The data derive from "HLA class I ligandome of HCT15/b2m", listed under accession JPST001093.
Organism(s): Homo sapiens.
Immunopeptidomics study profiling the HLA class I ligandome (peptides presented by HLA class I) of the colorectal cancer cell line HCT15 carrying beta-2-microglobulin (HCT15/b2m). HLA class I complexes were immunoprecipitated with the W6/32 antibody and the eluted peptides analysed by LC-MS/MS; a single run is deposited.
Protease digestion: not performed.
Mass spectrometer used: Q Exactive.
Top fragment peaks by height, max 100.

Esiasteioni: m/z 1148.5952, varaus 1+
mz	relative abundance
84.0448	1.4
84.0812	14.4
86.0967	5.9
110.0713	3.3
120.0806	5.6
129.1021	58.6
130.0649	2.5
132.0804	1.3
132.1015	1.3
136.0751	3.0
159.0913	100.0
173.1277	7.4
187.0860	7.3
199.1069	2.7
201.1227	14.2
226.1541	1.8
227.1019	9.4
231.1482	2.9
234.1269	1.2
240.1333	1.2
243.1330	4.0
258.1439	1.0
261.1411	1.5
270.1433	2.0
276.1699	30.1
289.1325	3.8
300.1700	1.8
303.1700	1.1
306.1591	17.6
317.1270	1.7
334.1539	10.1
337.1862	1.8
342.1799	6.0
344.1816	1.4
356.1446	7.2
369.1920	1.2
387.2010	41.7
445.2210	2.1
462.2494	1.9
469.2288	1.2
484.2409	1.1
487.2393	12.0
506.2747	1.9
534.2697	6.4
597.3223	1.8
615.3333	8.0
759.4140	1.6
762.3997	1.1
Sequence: SLWFKPEEL
Conf.: secure
PTMs: none
Formula: C56H81N11O15
Monoisotopic mass: 1147.5914 Da
Error: -3.0 ppm
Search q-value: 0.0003
Source protein: Nucleoside diphosphate kinase B (NME2, P22392)
Order taken from the database: S1-L2
Annotation:
  84.04 imm. E-H2O
  84.08 imm. K-NH3
  86.10 imm. L/I
  120.08 imm. F
  132.10 y1
  159.09 imm. W
  173.13 a2
  199.11 int(PE-CO)
  201.12 b2
  226.15 int(KP)
  227.10 int(PE)
  243.13 y2-H2O
  261.14 y2
  276.17 int(FK)
  300.17 int(LW)
  306.16 int(WF-CO)
  334.15 int(WF)
  356.14 int(PEE)
  387.20 b3
  462.25 int(WFK)
  469.23 y4-H2O
  484.24 int(KPEE)
  487.24 y4
  506.27 a4
  534.27 b4
  597.32 y5-H2O
  615.33 y5
  759.41 b6
  762.40 y6